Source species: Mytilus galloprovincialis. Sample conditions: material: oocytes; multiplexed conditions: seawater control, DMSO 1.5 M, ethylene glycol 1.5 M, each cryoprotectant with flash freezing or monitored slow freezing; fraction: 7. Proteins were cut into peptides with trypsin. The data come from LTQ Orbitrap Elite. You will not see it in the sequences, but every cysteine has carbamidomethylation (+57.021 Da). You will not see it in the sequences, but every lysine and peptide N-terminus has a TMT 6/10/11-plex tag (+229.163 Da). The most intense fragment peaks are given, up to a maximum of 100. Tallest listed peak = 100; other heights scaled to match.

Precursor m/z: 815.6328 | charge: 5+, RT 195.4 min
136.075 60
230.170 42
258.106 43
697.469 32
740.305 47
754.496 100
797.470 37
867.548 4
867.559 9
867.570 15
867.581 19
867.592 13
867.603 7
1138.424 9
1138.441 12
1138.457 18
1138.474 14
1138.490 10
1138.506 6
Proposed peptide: QILLGIQELLNEPNIKDPAQAEAYTIYCQNR (low)
Peak identities: 754.50 is b5 | 136.08 is Y immonium | 740.31 is y5 | 258.11 is int. QE | 230.17 is intact tag | 797.47 is int. PNIKD | 697.47 is b4 | 867.59 is b6